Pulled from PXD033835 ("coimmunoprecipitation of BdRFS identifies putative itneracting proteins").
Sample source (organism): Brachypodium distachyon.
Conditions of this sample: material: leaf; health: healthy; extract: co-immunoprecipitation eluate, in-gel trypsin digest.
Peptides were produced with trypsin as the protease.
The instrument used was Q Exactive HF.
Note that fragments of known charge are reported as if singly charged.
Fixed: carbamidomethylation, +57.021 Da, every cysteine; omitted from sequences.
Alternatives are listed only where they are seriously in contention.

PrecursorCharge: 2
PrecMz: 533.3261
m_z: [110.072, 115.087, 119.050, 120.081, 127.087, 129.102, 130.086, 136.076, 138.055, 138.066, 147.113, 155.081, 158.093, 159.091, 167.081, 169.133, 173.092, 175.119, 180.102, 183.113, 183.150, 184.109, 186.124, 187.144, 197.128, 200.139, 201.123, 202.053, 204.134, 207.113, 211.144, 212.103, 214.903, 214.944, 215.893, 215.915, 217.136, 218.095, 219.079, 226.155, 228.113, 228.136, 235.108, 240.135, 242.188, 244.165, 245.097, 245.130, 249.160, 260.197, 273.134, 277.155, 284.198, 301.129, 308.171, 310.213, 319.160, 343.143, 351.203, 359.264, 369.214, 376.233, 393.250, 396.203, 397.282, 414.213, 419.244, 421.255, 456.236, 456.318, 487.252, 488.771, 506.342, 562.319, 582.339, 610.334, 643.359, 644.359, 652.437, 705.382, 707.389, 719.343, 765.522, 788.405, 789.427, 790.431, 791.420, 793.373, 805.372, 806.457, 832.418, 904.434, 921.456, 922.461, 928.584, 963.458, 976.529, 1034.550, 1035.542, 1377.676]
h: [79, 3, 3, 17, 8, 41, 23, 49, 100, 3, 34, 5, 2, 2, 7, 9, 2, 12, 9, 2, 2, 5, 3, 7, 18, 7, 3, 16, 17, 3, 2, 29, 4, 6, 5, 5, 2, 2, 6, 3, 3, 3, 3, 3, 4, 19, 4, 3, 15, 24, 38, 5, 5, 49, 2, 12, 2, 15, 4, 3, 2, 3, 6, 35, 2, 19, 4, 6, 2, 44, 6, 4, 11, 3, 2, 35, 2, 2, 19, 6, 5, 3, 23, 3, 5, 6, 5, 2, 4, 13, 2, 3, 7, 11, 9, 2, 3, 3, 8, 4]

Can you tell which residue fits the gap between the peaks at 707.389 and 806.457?
The spacing comes out at 99.068. That corresponds to valine (V), residue mass 99.068.

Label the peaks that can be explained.
110.072 imm H, 129.102 y(1)-H2O, 130.086 y(1)-NH3, 136.076 imm Y, 147.113 y(1), 169.133 internal PV-CO, 183.150 internal LP-CO, 197.128 internal PV, 211.144 internal LP, 242.188 y(2)-H2O, 249.160 internal YL-CO, 260.197 y(2), 273.134 a(2), 277.155 internal YL, 301.129 b(2), 310.213 internal LPV, 359.264 y(3), 393.250 internal PVPV, 396.203 b(3)-H2O, 414.213 b(3), 456.318 y(4), 582.339 a(5), 610.334 b(5), 652.437 y(6), 707.389 b(6), 765.522 y(7), 806.457 b(7), 928.584 y(8)

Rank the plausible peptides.
- HYLPVPVIK | 99%

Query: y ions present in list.
y1, y2, y3, y4, y6, y7 and y8.